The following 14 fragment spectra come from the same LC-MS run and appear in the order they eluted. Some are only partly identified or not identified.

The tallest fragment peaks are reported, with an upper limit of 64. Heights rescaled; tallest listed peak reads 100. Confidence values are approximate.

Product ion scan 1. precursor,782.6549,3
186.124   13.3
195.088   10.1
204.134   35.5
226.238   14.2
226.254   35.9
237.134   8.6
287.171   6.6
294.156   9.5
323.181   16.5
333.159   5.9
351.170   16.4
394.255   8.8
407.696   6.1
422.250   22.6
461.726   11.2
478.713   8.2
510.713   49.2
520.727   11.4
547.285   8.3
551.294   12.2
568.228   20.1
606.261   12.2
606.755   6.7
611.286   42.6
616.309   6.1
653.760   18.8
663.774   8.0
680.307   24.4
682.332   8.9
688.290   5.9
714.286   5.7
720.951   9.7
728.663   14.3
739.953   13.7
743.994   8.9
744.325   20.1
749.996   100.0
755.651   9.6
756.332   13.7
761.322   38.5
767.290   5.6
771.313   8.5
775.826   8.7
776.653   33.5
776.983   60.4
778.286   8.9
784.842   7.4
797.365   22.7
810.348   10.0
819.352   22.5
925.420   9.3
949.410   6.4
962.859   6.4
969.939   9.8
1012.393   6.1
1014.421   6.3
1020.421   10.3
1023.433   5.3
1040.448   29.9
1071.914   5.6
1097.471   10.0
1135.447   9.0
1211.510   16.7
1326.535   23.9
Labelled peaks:
m/z 1040.448: y8
m/z 520.727: y8++
m/z 1211.510: y10
m/z 606.261: y10++
m/z 1326.535: y11
m/z 663.774: y11++
m/z 1020.421: b8
m/z 510.713: b8++
m/z 1135.447: b9
m/z 568.228: b9++
m/z 653.760: b11++
m/z 1023.433: y8-NH3
m/z 925.420: b16-H3PO4++
m/z 749.996: prec-H3PO4+++
m/z 761.322: prec-CH4SO+++
m/z 776.653: prec-H2O+++
m/z 776.983: prec-NH3+++
Best hit: RMM[+15.9949]NEQDVDGNT[+79.9663]PLHLAT[+79.9663]K, 25% / RM[+15.9949]MNEQDVDGNT[+79.9663]PLHLAT[+79.9663]K, 20% / other, 55%
These differ only in where the modification sits.

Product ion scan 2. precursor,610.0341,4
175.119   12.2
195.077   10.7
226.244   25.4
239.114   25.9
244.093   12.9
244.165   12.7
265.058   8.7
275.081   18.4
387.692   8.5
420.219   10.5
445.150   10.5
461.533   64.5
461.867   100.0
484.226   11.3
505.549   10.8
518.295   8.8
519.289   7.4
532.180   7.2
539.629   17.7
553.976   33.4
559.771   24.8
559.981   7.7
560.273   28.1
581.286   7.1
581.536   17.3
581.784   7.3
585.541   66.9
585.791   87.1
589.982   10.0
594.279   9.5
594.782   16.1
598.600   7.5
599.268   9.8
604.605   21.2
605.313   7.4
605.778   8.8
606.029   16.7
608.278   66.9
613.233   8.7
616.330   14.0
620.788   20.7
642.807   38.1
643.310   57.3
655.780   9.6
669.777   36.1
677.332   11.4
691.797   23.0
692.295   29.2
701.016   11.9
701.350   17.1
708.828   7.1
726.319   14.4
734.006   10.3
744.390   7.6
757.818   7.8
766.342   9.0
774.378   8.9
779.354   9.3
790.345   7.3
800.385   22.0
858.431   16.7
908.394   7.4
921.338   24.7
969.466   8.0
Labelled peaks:
m/z 244.165: y2
m/z 616.330: y5
m/z 744.390: y6
m/z 858.431: y7
m/z 779.354: y20+++
m/z 239.114: b2
m/z 613.233: b11++
m/z 669.777: b12++
m/z 726.319: b13++
m/z 790.345: b14++
m/z 969.466: y8-NH3
m/z 620.788: b12-H3PO4++
m/z 677.332: b13-H3PO4++
m/z 585.541: prec-H3PO4++++
m/z 605.778: prec-NH3++++
m/z 585.791: prec-H3PO4++++ 13C
m/z 606.029: prec-NH3++++ 13C
Best hit: THGSGS[+79.9663]SYRDPLLQNQEDKPK, 30% / THGS[+79.9663]GSSYRDPLLQNQEDKPK, 25% / THGSGSS[+79.9663]YRDPLLQNQEDKPK, 20% / THGSGSSY[+79.9663]RDPLLQNQEDKPK, 5% / other, 20%
These differ only in where the modification sits.

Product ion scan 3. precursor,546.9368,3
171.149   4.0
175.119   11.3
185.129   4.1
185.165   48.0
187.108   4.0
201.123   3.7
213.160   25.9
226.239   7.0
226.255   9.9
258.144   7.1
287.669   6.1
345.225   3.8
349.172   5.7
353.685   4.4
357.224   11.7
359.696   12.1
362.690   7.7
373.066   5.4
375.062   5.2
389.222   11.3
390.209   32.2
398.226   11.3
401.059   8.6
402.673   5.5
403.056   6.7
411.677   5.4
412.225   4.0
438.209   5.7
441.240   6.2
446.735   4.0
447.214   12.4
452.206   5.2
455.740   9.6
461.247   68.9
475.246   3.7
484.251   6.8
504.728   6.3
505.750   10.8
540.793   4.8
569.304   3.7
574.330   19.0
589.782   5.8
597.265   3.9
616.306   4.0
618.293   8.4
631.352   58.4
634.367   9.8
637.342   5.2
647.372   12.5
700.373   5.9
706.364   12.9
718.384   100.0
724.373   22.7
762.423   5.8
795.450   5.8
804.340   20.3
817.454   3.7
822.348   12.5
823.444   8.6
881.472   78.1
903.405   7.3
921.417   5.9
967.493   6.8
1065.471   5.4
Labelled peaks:
m/z 175.119: y1
m/z 390.209: y3
m/z 461.247: y4
m/z 574.330: y5
m/z 287.669: y5++
m/z 631.352: y6
m/z 718.384: y7
m/z 359.696: y7++
m/z 817.454: y8
m/z 201.123: b2
m/z 357.224: b3
m/z 822.348: b8
m/z 411.677: b8++
m/z 921.417: b9
m/z 504.728: b10++
m/z 1065.471: b11
m/z 589.782: b12++
m/z 700.373: y7-H2O
m/z 637.342: b7-H3PO4
m/z 724.373: b8-H3PO4
m/z 804.340: b8-H2O
m/z 362.690: b8-H3PO4++
m/z 402.673: b8-H2O++
m/z 823.444: b9-H3PO4
m/z 903.405: b9-H2O
m/z 412.225: b9-H3PO4++
m/z 452.206: b9-H2O++
m/z 455.740: b10-H3PO4++
m/z 967.493: b11-H3PO4
m/z 484.251: b11-H3PO4++
m/z 540.793: b12-H3PO4++
m/z 185.129: int LA
m/z 187.108: int SV
m/z 258.144: int SGL
Best hit: LSRPGS[+79.9663]GSVSGLASQR, 95%
Calculated mass: 1637.7886 Da
Bond coverage: 9 of 15
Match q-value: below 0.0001

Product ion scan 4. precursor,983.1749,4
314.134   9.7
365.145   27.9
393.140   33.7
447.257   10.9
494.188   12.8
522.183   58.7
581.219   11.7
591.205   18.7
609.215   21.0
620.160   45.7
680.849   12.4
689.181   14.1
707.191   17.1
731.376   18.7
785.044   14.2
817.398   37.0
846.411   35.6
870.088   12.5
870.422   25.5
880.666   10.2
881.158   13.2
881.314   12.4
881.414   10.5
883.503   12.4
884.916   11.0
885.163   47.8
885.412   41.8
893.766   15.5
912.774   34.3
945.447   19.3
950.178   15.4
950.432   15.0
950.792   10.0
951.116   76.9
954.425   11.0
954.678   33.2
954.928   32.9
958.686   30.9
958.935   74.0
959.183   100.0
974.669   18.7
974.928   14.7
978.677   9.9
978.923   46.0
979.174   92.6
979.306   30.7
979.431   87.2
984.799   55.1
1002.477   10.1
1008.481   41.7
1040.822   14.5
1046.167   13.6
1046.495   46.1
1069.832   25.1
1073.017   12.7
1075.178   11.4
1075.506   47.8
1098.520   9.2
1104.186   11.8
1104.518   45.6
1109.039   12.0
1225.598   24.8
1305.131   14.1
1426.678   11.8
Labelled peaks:
m/z 447.257: y4
m/z 883.503: y8
m/z 680.849: y12++
m/z 731.376: y13++
m/z 1073.017: y20++
m/z 785.044: y22+++
m/z 1225.598: y23++
m/z 817.398: y23+++
m/z 870.088: y25+++
m/z 893.766: y26+++
m/z 912.774: y27+++
m/z 950.792: y28+++
m/z 1046.167: y31+++
m/z 1075.178: y32+++
m/z 1104.186: y33+++
m/z 884.916: y35++++
m/z 620.160: b5
m/z 707.191: b6
m/z 979.306: b9
m/z 393.140: b4-H3PO4
m/z 522.183: b5-H3PO4
m/z 609.215: b6-H3PO4
m/z 689.181: b6-H2O
m/z 958.686: prec-H3PO4++++
m/z 978.677: prec-H2O++++
m/z 978.923: prec-NH3++++
m/z 314.134: int PES
m/z 870.422: y25+++ 13C
m/z 958.935: prec-H3PO4++++ 13C
m/z 959.183: prec-H3PO4++++ 13C2
m/z 979.174: prec-NH3++++ 13C
m/z 979.431: prec-NH3++++ 13C2
m/z 1046.495: y31+++ 13C
Best hit: [-17.0265]-QDS[+79.9663]PESSNATNGAASPHASAHSATETPNHEHLSVVNSK, 90%
Calculated mass: 3928.6886 Da
Bond coverage: 16 of 37
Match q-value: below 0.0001

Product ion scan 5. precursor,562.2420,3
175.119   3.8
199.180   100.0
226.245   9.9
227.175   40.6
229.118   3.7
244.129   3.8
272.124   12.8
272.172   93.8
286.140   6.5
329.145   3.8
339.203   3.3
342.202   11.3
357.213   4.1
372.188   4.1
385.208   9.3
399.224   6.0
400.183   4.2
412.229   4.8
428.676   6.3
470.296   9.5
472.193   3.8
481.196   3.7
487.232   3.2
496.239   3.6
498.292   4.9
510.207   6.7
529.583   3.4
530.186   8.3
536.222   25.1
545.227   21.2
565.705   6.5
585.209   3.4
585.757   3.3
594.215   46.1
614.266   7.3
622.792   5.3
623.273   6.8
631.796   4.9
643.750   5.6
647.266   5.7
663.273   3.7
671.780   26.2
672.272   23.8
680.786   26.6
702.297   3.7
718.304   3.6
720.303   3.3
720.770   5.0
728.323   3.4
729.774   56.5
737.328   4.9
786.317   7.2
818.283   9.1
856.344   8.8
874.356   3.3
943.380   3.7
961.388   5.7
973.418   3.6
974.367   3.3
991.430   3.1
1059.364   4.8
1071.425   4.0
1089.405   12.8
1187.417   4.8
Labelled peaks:
m/z 175.119: y1
m/z 272.172: y2
m/z 510.207: y4
m/z 647.266: y5
m/z 718.304: y6
m/z 1059.364: y9
m/z 530.186: y9++
m/z 565.705: y10++
m/z 1187.417: y11
m/z 594.215: y11++
m/z 643.750: y12++
m/z 729.774: y14++
m/z 786.317: y15++
m/z 227.175: b2
m/z 342.202: b3
m/z 399.224: b4
m/z 498.292: b5
m/z 412.229: y4-H3PO4
m/z 874.356: y8-H3PO4
m/z 961.388: y9-H3PO4
m/z 481.196: y9-H3PO4++
m/z 545.227: y11-H3PO4++
m/z 585.209: y11-H2O++
m/z 623.273: y13-H3PO4++
m/z 680.786: y14-H3PO4++
m/z 720.770: y14-H2O++
m/z 737.328: y15-H3PO4++
m/z 199.180: a2
m/z 470.296: a5
m/z 529.583: prec-H3PO4+++
m/z 229.118: int LD
m/z 272.124: int DGV
m/z 286.140: int LDG
m/z 329.145: int DGVG
m/z 385.208: int LDGV
Best hit: LLDGVGASS[+79.9663]SAHGT[+79.9663]PR, 35% / LLDGVGASSS[+79.9663]AHGT[+79.9663]PR, 35% / LLDGVGAS[+79.9663]SSAHGT[+79.9663]PR, 25%
These differ only in where the modification sits.

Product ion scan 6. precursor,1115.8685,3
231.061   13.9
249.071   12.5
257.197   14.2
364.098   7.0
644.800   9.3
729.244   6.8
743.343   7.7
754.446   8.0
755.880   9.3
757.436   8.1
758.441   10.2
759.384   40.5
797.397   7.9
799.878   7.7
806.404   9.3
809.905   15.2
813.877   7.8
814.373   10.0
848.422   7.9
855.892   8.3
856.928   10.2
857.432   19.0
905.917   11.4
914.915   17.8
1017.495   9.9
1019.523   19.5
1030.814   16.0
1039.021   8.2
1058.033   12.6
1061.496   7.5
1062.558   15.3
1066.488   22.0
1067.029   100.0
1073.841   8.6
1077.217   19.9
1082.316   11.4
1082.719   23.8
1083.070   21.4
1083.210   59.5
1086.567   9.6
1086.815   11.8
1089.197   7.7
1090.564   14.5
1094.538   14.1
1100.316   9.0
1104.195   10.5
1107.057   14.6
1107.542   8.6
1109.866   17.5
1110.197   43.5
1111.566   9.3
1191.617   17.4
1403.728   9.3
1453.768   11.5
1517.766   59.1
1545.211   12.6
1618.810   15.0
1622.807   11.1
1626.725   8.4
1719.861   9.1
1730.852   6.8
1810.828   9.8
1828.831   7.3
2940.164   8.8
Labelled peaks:
m/z 1019.523: y9
m/z 1090.564: y10
m/z 1191.617: y11
m/z 1517.766: y14
m/z 759.384: y14++
m/z 1618.810: y15
m/z 809.905: y15++
m/z 1719.861: y16
m/z 1039.021: y20++
m/z 1545.211: y30++
m/z 257.197: b2
m/z 754.446: b7
m/z 1626.725: b16
m/z 813.877: b16++
m/z 1828.831: b18
m/z 914.915: b18++
m/z 1453.768: y14-CH4SO
m/z 855.892: b17-NH3++
m/z 1730.852: b18-H3PO4
m/z 1810.828: b18-H2O
m/z 905.917: b18-H2O++
m/z 1083.210: prec-H3PO4+++
m/z 1094.538: prec-CH4SO+++
m/z 1109.866: prec-H2O+++
m/z 1110.197: prec-NH3+++
m/z 814.373: b16++ 13C
Best hit: KKPEASLS[+79.9663]SSSSSGNVTTPTQTASTSHLM[+15.9949]TVK, 20% / KKPEASLSS[+79.9663]SSSSGNVTTPTQTASTSHLM[+15.9949]TVK, 20% / KKPEASLSSS[+79.9663]SSSGNVTTPTQTASTSHLM[+15.9949]TVK, 15% / KKPEASLSSSSS[+79.9663]SGNVTTPTQTASTSHLM[+15.9949]TVK, 15% / other, 30%
These differ only in where the modification sits.

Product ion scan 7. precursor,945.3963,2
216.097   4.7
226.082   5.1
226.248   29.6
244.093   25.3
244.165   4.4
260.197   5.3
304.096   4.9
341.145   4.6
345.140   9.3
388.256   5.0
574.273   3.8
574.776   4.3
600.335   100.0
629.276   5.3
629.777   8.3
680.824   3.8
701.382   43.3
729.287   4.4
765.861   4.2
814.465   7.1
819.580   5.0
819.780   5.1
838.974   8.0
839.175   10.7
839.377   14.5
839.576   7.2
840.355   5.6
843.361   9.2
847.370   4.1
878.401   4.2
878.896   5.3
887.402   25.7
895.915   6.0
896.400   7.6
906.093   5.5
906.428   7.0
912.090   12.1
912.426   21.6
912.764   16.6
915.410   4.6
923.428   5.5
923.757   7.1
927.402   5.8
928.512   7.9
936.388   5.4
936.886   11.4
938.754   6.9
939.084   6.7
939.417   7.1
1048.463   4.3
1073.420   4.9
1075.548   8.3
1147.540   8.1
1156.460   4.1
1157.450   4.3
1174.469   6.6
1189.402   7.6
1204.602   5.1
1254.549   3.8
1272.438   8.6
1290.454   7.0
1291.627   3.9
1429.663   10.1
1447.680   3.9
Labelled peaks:
m/z 260.197: y2
m/z 388.256: y3
m/z 600.335: y5
m/z 701.382: y6
m/z 814.465: y7
m/z 928.512: y8
m/z 1075.548: y9
m/z 1204.602: y10
m/z 1291.627: y11
m/z 244.093: b2
m/z 345.140: b3
m/z 1189.402: b10
m/z 1290.454: b11
m/z 680.824: y12-H3PO4++
m/z 1447.680: y13-H3PO4
m/z 839.377: y15-H3PO4++
m/z 226.082: b2-H2O
m/z 1272.438: b11-H2O
m/z 216.097: a2
m/z 896.400: prec-H3PO4++
m/z 936.388: prec-H2O++
m/z 936.886: prec-NH3++
m/z 341.145: int PDQ
Best hit: NETSS[+79.9663]SEM[+15.9949]NLTPDQLK, 70% / NETS[+79.9663]SSEM[+15.9949]NLTPDQLK, 20% / NETSSS[+79.9663]EM[+15.9949]NLTPDQLK, 10%
These differ only in where the modification sits.

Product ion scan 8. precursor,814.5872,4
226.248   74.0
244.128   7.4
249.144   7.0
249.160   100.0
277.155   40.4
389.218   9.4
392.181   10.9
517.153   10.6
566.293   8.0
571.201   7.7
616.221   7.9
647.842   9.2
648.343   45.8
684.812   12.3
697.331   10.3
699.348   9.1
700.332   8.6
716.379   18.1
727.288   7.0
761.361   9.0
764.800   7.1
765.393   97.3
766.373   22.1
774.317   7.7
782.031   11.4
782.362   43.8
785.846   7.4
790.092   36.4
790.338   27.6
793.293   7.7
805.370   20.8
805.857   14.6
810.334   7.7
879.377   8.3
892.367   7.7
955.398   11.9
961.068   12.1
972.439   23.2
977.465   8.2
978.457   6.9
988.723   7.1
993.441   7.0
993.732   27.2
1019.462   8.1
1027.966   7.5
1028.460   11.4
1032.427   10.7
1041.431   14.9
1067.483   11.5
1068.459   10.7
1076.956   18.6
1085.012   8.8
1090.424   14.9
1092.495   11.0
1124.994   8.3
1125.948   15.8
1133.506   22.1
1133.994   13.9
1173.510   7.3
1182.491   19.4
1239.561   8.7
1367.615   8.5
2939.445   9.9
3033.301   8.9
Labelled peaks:
m/z 1090.424: y19++
m/z 727.288: y19+++
m/z 1125.948: y20++
m/z 1182.491: y21++
m/z 955.398: y26+++
m/z 993.732: y27+++
m/z 277.155: b2
m/z 392.181: b3
m/z 793.293: b7
m/z 892.367: b8
m/z 1041.431: y19-H3PO4++
m/z 1076.956: y20-H3PO4++
m/z 1133.506: y21-H3PO4++
m/z 249.160: a2
m/z 790.092: prec-H3PO4++++
m/z 810.334: prec-NH3++++
m/z 790.338: prec-H3PO4++++ 13C
Best hit: YLDDDNGVIASADAHQES[+79.9663]DSSSVVDKT[+79.9663]EK, 5% / YLDDDNGVIASADAHQES[+79.9663]DSSS[+79.9663]VVDKTEK, 5% / YLDDDNGVIASADAHQESDSSS[+79.9663]VVDKT[+79.9663]EK, 5% / YLDDDNGVIASADAHQESDS[+79.9663]SSVVDKT[+79.9663]EK, 5% / other, 80%
These differ only in where the modification sits.

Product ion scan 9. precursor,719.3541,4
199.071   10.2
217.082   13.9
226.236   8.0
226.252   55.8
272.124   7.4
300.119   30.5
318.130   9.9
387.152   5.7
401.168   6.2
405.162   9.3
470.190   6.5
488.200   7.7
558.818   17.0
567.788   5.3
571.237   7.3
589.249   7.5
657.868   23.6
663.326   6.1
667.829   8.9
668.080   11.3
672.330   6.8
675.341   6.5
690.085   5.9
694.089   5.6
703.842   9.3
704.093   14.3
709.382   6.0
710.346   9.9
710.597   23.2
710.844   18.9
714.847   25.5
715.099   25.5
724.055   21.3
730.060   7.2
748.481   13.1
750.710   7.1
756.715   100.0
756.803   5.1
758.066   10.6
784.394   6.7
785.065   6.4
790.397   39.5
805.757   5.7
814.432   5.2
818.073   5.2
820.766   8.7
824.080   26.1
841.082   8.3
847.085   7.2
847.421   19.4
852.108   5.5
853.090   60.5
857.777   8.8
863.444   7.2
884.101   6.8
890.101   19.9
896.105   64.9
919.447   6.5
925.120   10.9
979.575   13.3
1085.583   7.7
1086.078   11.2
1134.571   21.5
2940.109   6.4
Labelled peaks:
m/z 748.481: y6
m/z 979.575: y9
m/z 558.818: y10++
m/z 657.868: y12++
m/z 847.421: y15++
m/z 675.341: y18+++
m/z 1134.571: y20++
m/z 756.715: y20+++
m/z 790.397: y21+++
m/z 824.080: y22+++
m/z 853.090: y23+++
m/z 896.105: y24+++
m/z 672.330: y24++++
m/z 925.120: y25+++
m/z 694.089: y25++++
m/z 318.130: b3
m/z 405.162: b4
m/z 1085.583: y20-H3PO4++
m/z 300.119: b3-H2O
m/z 387.152: b4-H2O
m/z 488.200: b5-H2O
m/z 589.249: b6-H2O
m/z 714.847: prec-H2O++++
m/z 715.099: prec-NH3++++
m/z 199.071: int SE-H2O
m/z 217.082: int SE
m/z 272.124: int SSP
m/z 1086.078: y20-H3PO4++ 13C
Best hit: TSESTTPFSSRPTT[+79.9663]PTHGSSPIHLLR, 70% / TSESTTPFSSRPT[+79.9663]TPTHGSSPIHLLR, 10% / other, 20%
These differ only in where the modification sits.

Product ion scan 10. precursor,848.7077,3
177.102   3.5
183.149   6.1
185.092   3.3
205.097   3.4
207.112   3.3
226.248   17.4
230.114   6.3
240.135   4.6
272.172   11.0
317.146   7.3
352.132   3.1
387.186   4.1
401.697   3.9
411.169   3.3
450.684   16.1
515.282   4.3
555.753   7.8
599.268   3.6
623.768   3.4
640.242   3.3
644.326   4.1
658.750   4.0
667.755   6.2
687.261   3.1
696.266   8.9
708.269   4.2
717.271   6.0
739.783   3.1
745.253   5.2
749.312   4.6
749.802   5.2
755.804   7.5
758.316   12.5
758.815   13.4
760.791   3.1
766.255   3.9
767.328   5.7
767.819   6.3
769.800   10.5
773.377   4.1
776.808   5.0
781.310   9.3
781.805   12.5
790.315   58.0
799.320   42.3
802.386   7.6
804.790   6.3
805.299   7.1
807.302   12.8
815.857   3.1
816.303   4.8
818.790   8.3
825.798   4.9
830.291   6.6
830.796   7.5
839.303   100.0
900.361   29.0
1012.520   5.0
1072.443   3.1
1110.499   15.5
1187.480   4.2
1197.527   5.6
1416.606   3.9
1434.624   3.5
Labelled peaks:
m/z 272.172: y2
m/z 640.242: y5
m/z 900.361: y7
m/z 450.684: y7++
m/z 1110.499: y9
m/z 555.753: y9++
m/z 1197.527: y10
m/z 599.268: y10++
m/z 230.114: b3
m/z 317.146: b4
m/z 1434.624: b15
m/z 802.386: y7-H3PO4
m/z 401.697: y7-H3PO4++
m/z 1012.520: y9-H3PO4
m/z 1416.606: b15-H2O
m/z 387.186: int TTSP
Best hit: SAASPSGPNFDNTTSPLPYSNS[+79.9663]PR, 75% / SAASPSGPNFDNTTSPLPYS[+79.9663]NSPR, 15%
These differ only in where the modification sits.

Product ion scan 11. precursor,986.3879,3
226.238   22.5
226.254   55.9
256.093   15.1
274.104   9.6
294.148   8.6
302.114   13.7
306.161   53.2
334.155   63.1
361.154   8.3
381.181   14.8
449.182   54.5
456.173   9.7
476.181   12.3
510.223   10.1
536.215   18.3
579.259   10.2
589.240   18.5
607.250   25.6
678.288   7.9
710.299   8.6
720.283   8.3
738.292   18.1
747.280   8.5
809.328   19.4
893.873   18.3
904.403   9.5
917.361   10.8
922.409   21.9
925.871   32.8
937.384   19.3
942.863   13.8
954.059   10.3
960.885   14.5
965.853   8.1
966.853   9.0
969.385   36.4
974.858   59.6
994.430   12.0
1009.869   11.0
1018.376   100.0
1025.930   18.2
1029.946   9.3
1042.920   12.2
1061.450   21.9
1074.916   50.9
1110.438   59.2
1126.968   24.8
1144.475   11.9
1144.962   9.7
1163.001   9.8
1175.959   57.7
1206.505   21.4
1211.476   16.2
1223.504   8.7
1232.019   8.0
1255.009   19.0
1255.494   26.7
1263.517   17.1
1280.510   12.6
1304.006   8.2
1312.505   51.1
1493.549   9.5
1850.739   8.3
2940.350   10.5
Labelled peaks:
m/z 294.148: y2
m/z 381.181: y3
m/z 510.223: y4
m/z 1493.549: y12
m/z 747.280: y12++
m/z 974.858: y16++
m/z 1018.376: y17++
m/z 1074.916: y18++
m/z 1110.438: y19++
m/z 1175.959: y20++
m/z 1211.476: y21++
m/z 1312.505: y23++
m/z 334.155: b2
m/z 449.182: b3
m/z 536.215: b4
m/z 607.250: b5
m/z 738.292: b6
m/z 809.328: b7
m/z 922.409: b8
m/z 1850.739: y16-H3PO4
m/z 925.871: y16-H3PO4++
m/z 942.863: y16-CH4SO++
m/z 965.853: y16-H2O++
m/z 969.385: y17-H3PO4++
m/z 1009.869: y17-NH3++
m/z 1025.930: y18-H3PO4++
m/z 1042.920: y18-CH4SO++
m/z 1061.450: y19-H3PO4++
m/z 1126.968: y20-H3PO4++
m/z 1263.517: y23-H3PO4++
m/z 1280.510: y23-CH4SO++
m/z 589.240: b5-H2O
m/z 720.283: b6-H2O
m/z 904.403: b8-H2O
m/z 306.161: a2
m/z 579.259: a5
m/z 710.299: a6
m/z 256.093: int DSA-H2O
m/z 274.104: int DSA
m/z 302.114: int WD
m/z 361.154: int SAMA
m/z 456.173: int PNED
Best hit: FWDSAMALSPNEDGDETRS[+79.9663]EEESM[+15.9949]K, 75% / FWDSAMALSPNEDGDET[+79.9663]RSEEESM[+15.9949]K, 25%
These differ only in where the modification sits.

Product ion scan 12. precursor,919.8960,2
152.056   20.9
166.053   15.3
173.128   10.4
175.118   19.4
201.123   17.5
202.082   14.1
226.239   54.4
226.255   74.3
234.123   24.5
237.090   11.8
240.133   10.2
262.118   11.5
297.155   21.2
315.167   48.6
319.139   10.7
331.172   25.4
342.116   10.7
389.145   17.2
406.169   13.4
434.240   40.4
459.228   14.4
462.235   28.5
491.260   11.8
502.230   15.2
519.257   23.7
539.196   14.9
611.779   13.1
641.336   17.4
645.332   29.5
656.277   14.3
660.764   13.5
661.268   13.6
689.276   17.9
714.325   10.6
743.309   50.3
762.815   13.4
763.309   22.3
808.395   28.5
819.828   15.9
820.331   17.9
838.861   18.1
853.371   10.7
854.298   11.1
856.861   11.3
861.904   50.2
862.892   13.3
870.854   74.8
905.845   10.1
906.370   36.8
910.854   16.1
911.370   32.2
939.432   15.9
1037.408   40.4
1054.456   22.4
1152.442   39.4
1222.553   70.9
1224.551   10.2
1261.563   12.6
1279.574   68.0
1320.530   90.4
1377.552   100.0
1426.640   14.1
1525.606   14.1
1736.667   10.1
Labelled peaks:
m/z 175.118: y1
m/z 342.116: y2
m/z 656.277: y5
m/z 743.309: y6
m/z 906.370: y7
m/z 1037.408: y8
m/z 1152.442: y9
m/z 1320.530: y11
m/z 660.764: y11++
m/z 1377.552: y12
m/z 689.276: y12++
m/z 762.815: y13++
m/z 819.828: y14++
m/z 201.123: b2
m/z 315.167: b3
m/z 462.235: b4
m/z 519.257: b5
m/z 331.172: y3-H3PO4
m/z 459.228: y4-H3PO4
m/z 539.196: y4-H2O
m/z 645.332: y6-H3PO4
m/z 808.395: y7-H3PO4
m/z 939.432: y8-H3PO4
m/z 1054.456: y9-H3PO4
m/z 1222.553: y11-H3PO4
m/z 611.779: y11-H3PO4++
m/z 1279.574: y12-H3PO4
m/z 1426.640: y13-H3PO4
m/z 297.155: b3-H2O
m/z 502.230: b5-NH3
m/z 173.128: a2
m/z 434.240: a4
m/z 491.260: a5
m/z 911.370: prec-NH3++
m/z 202.082: int SN
m/z 234.123: int NF-CO
m/z 262.118: int NF
m/z 319.139: int NFG
m/z 406.169: int SNFG
m/z 661.268: y11++ 13C
m/z 820.331: y14++ 13C
Best hit: LSNFGPADMYSVQSS[+79.9663]R, 90% / LSNFGPADMYSVQS[+79.9663]SR, 5%
These differ only in where the modification sits.
Calculated mass: 1837.7706 Da
Bond coverage: 11 of 15
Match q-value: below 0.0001

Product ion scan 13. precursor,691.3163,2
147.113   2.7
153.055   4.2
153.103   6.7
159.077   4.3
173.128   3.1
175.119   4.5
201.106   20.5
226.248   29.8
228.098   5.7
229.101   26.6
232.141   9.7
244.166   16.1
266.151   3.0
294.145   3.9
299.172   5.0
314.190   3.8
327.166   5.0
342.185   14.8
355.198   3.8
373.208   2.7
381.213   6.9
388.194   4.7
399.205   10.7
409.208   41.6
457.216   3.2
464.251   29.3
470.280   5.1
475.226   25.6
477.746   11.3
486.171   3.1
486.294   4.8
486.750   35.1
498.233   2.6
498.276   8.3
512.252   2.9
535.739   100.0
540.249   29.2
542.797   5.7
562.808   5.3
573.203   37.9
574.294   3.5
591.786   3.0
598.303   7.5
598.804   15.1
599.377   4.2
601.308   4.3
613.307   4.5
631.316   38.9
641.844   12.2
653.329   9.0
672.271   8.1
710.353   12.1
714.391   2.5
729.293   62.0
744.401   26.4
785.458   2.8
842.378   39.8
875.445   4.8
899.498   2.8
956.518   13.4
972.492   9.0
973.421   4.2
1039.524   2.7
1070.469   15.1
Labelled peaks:
m/z 175.119: y1
m/z 232.141: y2
m/z 486.171: y4
m/z 573.203: y5
m/z 672.271: y6
m/z 729.293: y7
m/z 842.378: y8
m/z 973.421: y9
m/z 1070.469: y10
m/z 535.739: y10++
m/z 409.208: b4
m/z 540.249: b5
m/z 653.329: b6
m/z 710.353: b7
m/z 388.194: y4-H3PO4
m/z 475.226: y5-H3PO4
m/z 574.294: y6-H3PO4
m/z 631.316: y7-H3PO4
m/z 744.401: y8-H3PO4
m/z 875.445: y9-H3PO4
m/z 972.492: y10-H3PO4
m/z 486.750: y10-H3PO4++
m/z 294.145: b3-H2O
m/z 381.213: a4
m/z 512.252: a5
m/z 201.106: int PM-CO
m/z 229.101: int PM
m/z 342.185: int PML
m/z 399.205: int PMLG
m/z 498.276: int PMLGV
Best hit: [-17.0265]-QTVPMLGVSSS[+79.9663]GR, 65% / [-17.0265]-QTVPMLGVSS[+79.9663]SGR, 35%
These differ only in where the modification sits.

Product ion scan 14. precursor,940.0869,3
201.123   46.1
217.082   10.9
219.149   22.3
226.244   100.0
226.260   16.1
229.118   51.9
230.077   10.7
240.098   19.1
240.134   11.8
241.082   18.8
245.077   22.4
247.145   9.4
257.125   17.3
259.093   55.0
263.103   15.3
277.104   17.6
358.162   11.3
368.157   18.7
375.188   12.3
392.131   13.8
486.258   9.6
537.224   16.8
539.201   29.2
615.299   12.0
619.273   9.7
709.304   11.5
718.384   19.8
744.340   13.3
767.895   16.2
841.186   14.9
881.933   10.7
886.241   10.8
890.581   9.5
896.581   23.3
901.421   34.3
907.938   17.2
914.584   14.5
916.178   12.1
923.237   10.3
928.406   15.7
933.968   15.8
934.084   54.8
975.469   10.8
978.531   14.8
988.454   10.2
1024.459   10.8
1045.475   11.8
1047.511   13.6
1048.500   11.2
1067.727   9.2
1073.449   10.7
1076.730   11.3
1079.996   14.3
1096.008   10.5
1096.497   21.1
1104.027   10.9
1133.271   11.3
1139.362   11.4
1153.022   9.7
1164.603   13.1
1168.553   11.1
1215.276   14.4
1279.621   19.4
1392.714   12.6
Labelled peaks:
m/z 988.454: y17++
m/z 1045.475: y18++
m/z 1096.008: y19++
m/z 1153.022: y20++
m/z 257.125: b2
m/z 767.895: y14-H3PO4++
m/z 1104.027: y20-H3PO4++
m/z 1168.553: y21-H3PO4++
m/z 240.098: b2-NH3
m/z 368.157: b3-NH3
m/z 934.084: prec-H2O+++
Best hit: QQQENTNDLDSFFSSISRPNS[+79.9663]APR, 20% / QQQENTNDLDSFFSSIS[+79.9663]RPNSAPR, 20% / QQQENTNDLDSFFS[+79.9663]SISRPNSAPR, 15% / QQQENTNDLDSFFSS[+79.9663]ISRPNSAPR, 15% / other, 30%
These differ only in where the modification sits.

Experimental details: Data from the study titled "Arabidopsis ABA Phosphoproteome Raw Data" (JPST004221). Source species: Arabidopsis thaliana. The study tracks how the Arabidopsis phosphoproteome responds to abscisic acid over time in shoots and roots. Two-week-old wild-type Col-0 seedlings were treated with 50 µM ABA for 0, 15, 30 and 90 min, with three independent biological replicates per condition. The protein sample was treated with trypsin for digestion. Acquisition details: instrument Q Exactive, fragmentation HCD.